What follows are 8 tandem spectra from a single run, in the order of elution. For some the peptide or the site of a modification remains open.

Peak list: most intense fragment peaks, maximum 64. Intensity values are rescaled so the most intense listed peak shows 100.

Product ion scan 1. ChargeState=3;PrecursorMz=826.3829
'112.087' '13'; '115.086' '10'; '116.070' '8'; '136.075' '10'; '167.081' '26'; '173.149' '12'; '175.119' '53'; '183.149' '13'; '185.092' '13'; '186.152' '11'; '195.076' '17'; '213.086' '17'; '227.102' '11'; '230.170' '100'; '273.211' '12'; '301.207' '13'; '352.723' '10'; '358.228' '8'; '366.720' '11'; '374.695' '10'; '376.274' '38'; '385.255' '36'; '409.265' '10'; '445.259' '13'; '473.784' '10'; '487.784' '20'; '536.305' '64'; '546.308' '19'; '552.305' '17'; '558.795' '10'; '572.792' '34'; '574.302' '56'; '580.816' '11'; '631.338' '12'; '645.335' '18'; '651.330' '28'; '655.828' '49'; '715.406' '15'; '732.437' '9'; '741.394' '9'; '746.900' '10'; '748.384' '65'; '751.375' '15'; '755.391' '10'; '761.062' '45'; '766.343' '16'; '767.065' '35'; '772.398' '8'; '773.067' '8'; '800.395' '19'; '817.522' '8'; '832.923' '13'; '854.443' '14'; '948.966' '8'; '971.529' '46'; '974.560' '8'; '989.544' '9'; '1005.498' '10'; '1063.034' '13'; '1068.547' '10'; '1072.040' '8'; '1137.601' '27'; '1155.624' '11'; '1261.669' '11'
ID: (+229.16)-AGSEPETSRPS(+79.97)PLGSYS(+79.97)PIR (confidence 85%); alternatively (+229.16)-AGSEPETS(+79.97)RPSPLGSYS(+79.97)PIR (confidence 5%)
Molecular formula: C97[13C]4H164N27[15N]O40P2
Annotation, taking the likeliest candidate: 112.087 [Imm-R-NH3] | 136.075 [Imm-Y] | 175.119 [y1] | 230.170 [tag ion] | 273.211 [a1] | 301.207 [b1] | 358.228 [b2] | 385.255 [y3] | 445.259 [b3] | 546.308 [a4] | 572.792 [b9^2] | 574.302 [b4] | 655.828 [b11-H3PO4^2] | 772.398 [a6] | 800.395 [b6] | 832.923 [b15-H3PO4^2] | 971.529 [y9-H3PO4]

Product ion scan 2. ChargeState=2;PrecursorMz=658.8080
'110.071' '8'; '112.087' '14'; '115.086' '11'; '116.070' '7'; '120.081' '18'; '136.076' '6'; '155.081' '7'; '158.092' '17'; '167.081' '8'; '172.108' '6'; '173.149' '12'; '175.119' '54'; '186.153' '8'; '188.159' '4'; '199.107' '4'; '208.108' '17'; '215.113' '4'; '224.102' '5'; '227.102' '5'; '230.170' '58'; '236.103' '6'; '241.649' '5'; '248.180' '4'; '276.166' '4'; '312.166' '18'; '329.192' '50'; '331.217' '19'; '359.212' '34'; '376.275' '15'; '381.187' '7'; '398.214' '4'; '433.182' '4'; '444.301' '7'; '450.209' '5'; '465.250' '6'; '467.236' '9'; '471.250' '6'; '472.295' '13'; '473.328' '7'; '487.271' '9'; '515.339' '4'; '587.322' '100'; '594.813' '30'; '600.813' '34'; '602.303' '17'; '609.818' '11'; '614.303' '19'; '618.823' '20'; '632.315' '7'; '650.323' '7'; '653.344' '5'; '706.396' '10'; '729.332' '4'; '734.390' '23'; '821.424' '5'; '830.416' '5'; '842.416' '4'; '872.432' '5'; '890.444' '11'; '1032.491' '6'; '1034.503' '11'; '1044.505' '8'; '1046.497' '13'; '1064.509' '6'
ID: (+229.16)-ELDFSS(+79.97)PGR (confidence 99%)
Molecular formula: C51[13C]4H87N13[15N]O21P
Annotation: 112.087 [Imm-R-NH3] | 120.081 [Imm-F] | 155.081 [int(PG)] | 158.092 [y1-NH3] | 175.119 [y1] | 215.113 [y2-NH3] | 230.170 [tag ion] | 312.166 [y3-NH3] | 329.192 [y3] | 331.217 [a1] | 359.212 [b1] | 398.214 [y4-H3PO4] | 444.301 [a2] | 472.295 [b2] | 587.322 [b3] | 609.818 [parent-H3PO4^2] | 632.315 [y6-H3PO4] | 706.396 [a4] | 734.390 [b4] | 821.424 [b5] | 890.444 [b6-H3PO4]

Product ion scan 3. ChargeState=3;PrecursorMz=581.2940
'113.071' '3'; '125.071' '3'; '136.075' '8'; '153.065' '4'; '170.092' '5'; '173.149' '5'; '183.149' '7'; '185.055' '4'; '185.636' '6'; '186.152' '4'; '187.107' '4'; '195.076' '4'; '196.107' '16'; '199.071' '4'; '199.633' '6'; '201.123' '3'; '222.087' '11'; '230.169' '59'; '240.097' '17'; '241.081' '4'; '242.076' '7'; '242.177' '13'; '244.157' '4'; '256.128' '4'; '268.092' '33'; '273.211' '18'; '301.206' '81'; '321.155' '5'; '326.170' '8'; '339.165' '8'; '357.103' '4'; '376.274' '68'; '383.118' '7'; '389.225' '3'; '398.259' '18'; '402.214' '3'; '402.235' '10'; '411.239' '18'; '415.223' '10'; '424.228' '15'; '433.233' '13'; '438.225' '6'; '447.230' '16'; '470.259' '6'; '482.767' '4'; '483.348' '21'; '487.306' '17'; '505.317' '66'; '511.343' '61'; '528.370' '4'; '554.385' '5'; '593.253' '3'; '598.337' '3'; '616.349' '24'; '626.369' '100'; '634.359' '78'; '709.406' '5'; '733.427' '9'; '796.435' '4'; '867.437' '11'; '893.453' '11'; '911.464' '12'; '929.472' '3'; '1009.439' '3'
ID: (+229.16)-APIDT(+79.97)SDVEEK(+229.16) (confidence 50%); alternatively (+229.16)-APIDTS(+79.97)DVEEK(+229.16) (confidence 45%)
Annotation, taking the likeliest candidate: 230.169 [tag ion] | 244.157 [y2-H2O^2] | 273.211 [a1] | 301.206 [b1] | 326.170 [int(PID)] | 376.274 [y1] | 398.259 [b2] | 483.348 [a3] | 487.306 [y2-H2O] | 505.317 [y2] | 511.343 [b3] | 616.349 [y3-H2O] | 626.369 [b4] | 634.359 [y3] | 709.406 [b5-H3PO4] | 733.427 [y4] | 796.435 [b6-H3PO4] | 911.464 [b7-H3PO4] | 1009.439 [b7]

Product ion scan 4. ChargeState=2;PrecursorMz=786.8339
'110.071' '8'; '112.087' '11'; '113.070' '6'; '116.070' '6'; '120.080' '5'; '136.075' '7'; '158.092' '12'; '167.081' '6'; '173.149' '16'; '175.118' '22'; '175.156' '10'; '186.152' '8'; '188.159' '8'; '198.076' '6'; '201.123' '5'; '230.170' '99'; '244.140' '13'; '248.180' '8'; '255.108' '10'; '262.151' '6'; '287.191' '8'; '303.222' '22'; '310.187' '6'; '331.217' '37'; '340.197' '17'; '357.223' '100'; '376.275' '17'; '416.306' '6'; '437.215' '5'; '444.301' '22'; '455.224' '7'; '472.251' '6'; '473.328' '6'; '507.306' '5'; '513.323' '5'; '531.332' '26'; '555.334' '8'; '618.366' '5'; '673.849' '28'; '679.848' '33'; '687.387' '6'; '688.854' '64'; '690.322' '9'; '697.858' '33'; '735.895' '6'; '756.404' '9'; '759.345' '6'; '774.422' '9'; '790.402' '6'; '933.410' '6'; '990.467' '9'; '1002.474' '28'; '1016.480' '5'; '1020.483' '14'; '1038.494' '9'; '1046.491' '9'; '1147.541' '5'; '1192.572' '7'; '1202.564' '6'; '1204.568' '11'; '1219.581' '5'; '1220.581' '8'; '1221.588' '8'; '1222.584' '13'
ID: (+229.16)-TLSSS(+79.97)SMDLS(+79.97)R (confidence 90%)
Molecular formula: C54[13C]4H104N15[15N]O28P2S
Annotation: 112.087 [Imm-R-NH3] | 158.092 [y1-NH3] | 175.118 [y1] | 230.170 [tag ion] | 244.140 [y2-H3PO4] | 303.222 [a1] | 331.217 [b1] | 357.223 [y3-H3PO4] | 416.306 [a2] | 444.301 [b2] | 472.251 [y4-H3PO4] | 513.323 [b3-H2O] | 531.332 [b3] | 618.366 [b4] | 687.387 [b5-H3PO4] | 690.322 [y6-H3PO4] | 774.422 [b6-H3PO4] | 1020.483 [b8-H3PO4]

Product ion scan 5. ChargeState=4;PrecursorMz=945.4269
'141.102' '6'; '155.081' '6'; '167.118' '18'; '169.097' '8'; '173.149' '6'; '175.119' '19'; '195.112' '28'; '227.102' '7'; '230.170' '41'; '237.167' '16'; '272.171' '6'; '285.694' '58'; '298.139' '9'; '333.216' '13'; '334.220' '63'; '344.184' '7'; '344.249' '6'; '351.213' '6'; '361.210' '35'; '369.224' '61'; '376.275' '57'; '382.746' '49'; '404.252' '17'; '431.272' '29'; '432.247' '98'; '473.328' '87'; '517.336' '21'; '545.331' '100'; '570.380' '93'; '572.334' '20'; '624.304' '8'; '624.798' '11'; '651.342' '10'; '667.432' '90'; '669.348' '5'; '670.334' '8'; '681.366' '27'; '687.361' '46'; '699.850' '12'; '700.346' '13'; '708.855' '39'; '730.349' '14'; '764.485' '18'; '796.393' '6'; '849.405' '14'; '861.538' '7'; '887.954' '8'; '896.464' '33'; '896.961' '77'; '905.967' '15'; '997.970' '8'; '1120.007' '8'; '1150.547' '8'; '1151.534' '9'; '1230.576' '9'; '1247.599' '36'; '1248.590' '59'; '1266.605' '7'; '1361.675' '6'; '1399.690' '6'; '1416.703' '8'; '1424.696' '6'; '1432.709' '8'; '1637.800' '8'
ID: (+229.16)-RADDFPVRDDPS(+79.97)DVT(+79.97)DEDEGPAEPPPPPK(+229.16) (confidence 90%)
Molecular formula: C151[13C]8H244N38[15N]2O62P2
Annotation: 141.102 [int(PA-CO)] | 155.081 [int(GP)] | 167.118 [int(PP-CO)] | 169.097 [int(PA)] | 195.112 [int(PP)] | 227.102 [int(EP)] | 230.170 [tag ion] | 237.167 [y2^2] | 285.694 [y3^2] | 298.139 [int(PAE)] | 334.220 [y4^2] | 344.184 [b4^2] | 376.275 [y1] | 382.746 [y5^2] | 431.272 [y6^2] | 473.328 [y2] | 570.380 [y3] | 572.334 [b3] | 651.342 [b9^2] | 667.432 [y4] | 669.348 [b4-H2O] | 670.334 [b4-NH3] | 687.361 [b4] | 699.850 [b10-H2O^2] | 700.346 [b10-NH3^2] | 708.855 [b10^2] | 764.485 [y5] | 849.405 [b13-H3PO4^2] | 861.538 [y6] | 1399.690 [b10-NH3] | 1416.703 [b10]

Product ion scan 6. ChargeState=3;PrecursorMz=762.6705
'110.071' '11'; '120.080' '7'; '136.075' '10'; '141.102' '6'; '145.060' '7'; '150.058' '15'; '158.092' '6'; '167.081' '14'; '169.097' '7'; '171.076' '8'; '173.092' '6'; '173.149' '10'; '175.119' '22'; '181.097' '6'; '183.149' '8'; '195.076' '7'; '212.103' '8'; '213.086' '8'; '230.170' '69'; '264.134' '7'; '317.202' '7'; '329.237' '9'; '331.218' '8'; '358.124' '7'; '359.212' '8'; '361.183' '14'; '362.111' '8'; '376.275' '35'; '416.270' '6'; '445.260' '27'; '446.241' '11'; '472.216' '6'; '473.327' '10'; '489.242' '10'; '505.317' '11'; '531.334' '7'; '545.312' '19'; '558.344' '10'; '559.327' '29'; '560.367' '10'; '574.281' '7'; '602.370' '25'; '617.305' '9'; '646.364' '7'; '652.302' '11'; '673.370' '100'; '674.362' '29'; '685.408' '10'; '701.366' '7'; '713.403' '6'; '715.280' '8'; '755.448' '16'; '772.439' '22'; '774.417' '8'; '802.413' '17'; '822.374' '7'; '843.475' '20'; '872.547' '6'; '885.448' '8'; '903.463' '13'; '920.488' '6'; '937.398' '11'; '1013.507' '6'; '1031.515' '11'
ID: (+229.16)-SQIDVALS(+79.97)QDS(+79.97)TYQGER (confidence 65%); alternatively (+229.16)-SQIDVALS(+79.97)QDST(+79.97)YQGER (confidence 30%)
Annotation, taking the likeliest candidate: 136.075 [Imm-Y] | 158.092 [y1-NH3] | 175.119 [y1] | 181.097 [y3^2] | 230.170 [tag ion] | 317.202 [b1] | 361.183 [y3] | 445.260 [b2] | 472.216 [y4-NH3] | 489.242 [y4] | 558.344 [b3] | 652.302 [y5] | 673.370 [b4] | 772.439 [b5] | 822.374 [y7-H3PO4] | 843.475 [b6] | 937.398 [y8-H3PO4]

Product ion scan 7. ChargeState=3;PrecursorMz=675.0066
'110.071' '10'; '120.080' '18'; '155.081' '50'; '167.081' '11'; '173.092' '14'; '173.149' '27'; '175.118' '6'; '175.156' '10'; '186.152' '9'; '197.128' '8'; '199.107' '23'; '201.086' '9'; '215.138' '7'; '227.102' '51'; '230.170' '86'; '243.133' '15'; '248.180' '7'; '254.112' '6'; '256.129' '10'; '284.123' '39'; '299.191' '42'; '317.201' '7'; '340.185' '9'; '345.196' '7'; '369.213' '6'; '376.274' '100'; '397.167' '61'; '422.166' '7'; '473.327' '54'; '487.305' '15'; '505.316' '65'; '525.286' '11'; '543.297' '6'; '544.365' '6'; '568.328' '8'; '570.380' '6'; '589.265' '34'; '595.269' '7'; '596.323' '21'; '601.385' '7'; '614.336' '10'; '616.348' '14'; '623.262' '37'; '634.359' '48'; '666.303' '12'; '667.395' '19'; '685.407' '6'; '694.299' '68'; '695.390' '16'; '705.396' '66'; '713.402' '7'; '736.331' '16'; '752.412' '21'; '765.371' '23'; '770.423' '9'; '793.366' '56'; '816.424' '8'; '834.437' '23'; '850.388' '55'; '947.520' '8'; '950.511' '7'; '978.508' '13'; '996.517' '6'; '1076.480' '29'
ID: (+229.16)-S(+79.97)PEAVGPELEAEEK(+229.16) (confidence 99%)
Molecular formula: C79[13C]8H142N17[15N]2O33P
Annotation: 155.081 [int(GP)] | 173.092 [int(EA-CO)] | 199.107 [int(PE-CO)] | 201.086 [int(EA)] | 215.138 [int(EL-CO)] | 227.102 [int(PE)] | 230.170 [tag ion] | 243.133 [int(EL)] | 284.123 [int(GPE)] | 340.185 [int(PEL)] | 376.274 [y1] | 397.167 [b1] | 487.305 [y2-H2O] | 505.316 [y2] | 525.286 [b3-H3PO4] | 595.269 [a3] | 596.323 [b4-H3PO4] | 616.348 [y3-H2O] | 623.262 [b3] | 634.359 [y3] | 666.303 [a4] | 694.299 [b4] | 695.390 [b5-H3PO4] | 705.396 [y4] | 752.412 [b6-H3PO4] | 765.371 [a5] | 793.366 [b5] | 816.424 [y5-H2O] | 834.437 [y5] | 850.388 [b6] | 947.520 [y6] | 978.508 [b8-H3PO4] | 1076.480 [b8]

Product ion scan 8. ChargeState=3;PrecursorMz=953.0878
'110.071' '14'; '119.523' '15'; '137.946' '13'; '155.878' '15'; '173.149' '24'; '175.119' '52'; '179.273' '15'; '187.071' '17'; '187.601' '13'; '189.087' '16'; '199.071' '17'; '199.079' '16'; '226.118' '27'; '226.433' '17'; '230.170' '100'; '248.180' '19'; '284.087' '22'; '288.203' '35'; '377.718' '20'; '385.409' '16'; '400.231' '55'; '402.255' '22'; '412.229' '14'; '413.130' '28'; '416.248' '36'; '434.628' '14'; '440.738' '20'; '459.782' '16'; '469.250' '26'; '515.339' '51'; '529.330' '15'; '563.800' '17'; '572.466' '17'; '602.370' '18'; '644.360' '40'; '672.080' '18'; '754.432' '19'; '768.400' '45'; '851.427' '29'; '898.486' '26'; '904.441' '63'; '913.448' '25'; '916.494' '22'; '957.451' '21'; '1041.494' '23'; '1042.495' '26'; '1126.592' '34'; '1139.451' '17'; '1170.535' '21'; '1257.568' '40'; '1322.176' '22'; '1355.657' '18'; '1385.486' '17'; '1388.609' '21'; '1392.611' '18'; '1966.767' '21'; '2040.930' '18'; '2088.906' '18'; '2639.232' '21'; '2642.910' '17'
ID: (+229.16)-ATLSS(+79.97)TSGLDLM(+15.99)SESGEGEIS(+79.97)PQR (confidence 70%); alternatively (+229.16)-ATLSSTS(+79.97)GLDLM(+15.99)SESGEGEIS(+79.97)PQR (confidence 15%); alternatively (+229.16)-ATLSST(+79.97)SGLDLM(+15.99)SESGEGEIS(+79.97)PQR (confidence 10%)
Annotation, taking the likeliest candidate: 175.119 [y1] | 230.170 [tag ion] | 400.231 [y3] | 402.255 [b2] | 469.250 [y4-H3PO4] | 515.339 [b3] | 602.370 [b4] | 768.400 [y7-H3PO4] | 916.494 [b8-H3PO4] | 957.451 [b7] | 1041.494 [y10-H3PO4] | 1042.495 [y10-H3PO4 13C] | 1170.535 [y11-H3PO4] | 1257.568 [y12-H3PO4] | 1355.657 [b11] | 2088.906 [y19]

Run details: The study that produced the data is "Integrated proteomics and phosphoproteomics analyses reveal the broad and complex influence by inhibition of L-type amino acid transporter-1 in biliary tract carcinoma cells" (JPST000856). This one is from Homo sapiens. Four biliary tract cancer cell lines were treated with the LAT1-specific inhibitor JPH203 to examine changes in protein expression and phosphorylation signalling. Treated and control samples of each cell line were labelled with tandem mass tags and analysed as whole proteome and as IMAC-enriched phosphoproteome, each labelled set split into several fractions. Recorded for this sample: strain: HuCCT1; material: biliary tract cancer cells; extract: IMAC phosphopeptide enrichment. The digest was prepared with trypsin. The instrument was Q Exactive.